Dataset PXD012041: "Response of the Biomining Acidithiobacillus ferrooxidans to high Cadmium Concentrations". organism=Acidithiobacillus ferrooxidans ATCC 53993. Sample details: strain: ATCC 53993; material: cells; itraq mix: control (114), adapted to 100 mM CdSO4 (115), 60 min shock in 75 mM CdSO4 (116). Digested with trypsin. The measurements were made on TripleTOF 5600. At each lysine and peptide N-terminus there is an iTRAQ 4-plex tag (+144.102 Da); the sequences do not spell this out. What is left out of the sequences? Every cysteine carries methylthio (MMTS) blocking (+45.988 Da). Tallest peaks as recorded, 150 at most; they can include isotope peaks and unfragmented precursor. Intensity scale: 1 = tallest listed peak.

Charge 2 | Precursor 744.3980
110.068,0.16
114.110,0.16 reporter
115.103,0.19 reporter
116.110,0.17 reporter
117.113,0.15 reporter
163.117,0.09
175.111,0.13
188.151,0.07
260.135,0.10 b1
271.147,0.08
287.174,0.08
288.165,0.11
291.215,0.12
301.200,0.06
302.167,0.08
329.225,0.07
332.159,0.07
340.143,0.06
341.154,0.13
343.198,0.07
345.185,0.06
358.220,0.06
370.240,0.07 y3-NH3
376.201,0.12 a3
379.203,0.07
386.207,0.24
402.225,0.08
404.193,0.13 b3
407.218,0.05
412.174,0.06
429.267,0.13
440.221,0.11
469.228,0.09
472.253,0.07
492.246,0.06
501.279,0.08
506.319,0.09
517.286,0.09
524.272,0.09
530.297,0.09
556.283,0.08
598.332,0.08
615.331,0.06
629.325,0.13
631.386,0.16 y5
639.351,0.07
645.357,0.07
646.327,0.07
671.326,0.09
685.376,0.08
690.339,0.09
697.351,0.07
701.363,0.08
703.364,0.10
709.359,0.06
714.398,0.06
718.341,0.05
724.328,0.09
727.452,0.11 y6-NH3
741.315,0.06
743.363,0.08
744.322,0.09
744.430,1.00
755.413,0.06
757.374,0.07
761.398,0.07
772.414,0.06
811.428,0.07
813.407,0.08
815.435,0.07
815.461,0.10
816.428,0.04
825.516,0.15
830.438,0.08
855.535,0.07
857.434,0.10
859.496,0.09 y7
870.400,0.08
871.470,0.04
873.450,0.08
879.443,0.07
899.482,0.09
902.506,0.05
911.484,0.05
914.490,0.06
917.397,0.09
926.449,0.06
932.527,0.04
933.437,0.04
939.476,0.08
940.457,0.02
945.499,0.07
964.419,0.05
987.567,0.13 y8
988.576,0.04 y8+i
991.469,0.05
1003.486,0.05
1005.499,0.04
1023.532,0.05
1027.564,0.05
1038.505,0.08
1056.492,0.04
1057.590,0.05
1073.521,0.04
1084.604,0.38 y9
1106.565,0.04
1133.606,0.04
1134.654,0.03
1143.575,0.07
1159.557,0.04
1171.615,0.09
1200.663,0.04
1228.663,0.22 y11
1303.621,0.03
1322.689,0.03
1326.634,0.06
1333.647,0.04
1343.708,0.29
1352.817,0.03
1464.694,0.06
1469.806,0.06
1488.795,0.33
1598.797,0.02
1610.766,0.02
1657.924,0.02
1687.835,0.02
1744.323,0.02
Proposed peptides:
- DGSPQDLPFVIR 0.90
PTMs: only the fixed ones | Chemical formula: C64[13C]3H106N17[15N]O20 | Monoisotopic mass: 1486.7902 Da | Precursor error: -5.9 ppm | Intensity explained: 19% | Species: Acidithiobacillus ferrooxidans | Measured neutral mass: 1486.781 Da | Residues whose order the peaks leave open: G2-S3, D6-L7, P8-R12